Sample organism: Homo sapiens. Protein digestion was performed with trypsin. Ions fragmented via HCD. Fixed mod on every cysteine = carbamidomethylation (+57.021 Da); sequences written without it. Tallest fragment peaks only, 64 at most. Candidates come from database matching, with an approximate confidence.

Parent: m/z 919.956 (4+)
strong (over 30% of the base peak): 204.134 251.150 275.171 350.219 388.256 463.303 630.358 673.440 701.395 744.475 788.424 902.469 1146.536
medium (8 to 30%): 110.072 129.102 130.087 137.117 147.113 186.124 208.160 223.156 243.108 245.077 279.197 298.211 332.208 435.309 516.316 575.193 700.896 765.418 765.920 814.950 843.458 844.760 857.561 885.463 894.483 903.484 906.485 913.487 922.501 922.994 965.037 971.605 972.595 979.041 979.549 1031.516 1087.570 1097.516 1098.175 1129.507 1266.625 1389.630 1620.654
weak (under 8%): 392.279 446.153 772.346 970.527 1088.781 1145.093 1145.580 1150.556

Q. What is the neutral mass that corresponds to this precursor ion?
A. 3675.795 Da, the result of (m/z minus 1.00728) times 4.

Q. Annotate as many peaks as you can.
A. immonium H 110.072, y1-H2O 129.102, y1-NH3 130.087, y1 147.113, y2-H2O 186.124, y2 204.134, a2 223.156, int. NQ 243.108, int. DE 245.077, b2 251.150, y3 275.171, int. IAL 298.211, b3-H2O 332.208, b3 350.219, y4 388.256, a4 435.309, int. TDDN 446.153, b4 463.303, y5 516.316, y6 630.358, b6 673.440, b13++ 700.896, y7 701.395, b7 744.475, b14++ 765.418, b14++ 13C 765.920, y8 788.424, b15++ 814.950, b16++ 843.458, b8 857.561, y9 902.469, b18-H2O++ 913.487, b18++ 922.501, b19-NH3++ 970.527, b9 971.605, b19++ 979.041, b19++ 13C 979.549, y10 1031.516, y11-NH3 1129.507, y11 1146.536, y13 1389.630

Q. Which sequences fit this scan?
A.
1) HLVLPIALNKEGDEVGTGITDDNEDENSANQIAGK | confident

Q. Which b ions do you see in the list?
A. b2, b3, b4, b6, b7, b8, b9, b13, b14, b15, b16, b18 and b19.

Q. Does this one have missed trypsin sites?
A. Count: 1. Location: after K10.

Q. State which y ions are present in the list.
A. y1, y2, y3, y4, y5, y6, y7, y8, y9, y10, y11 and y13.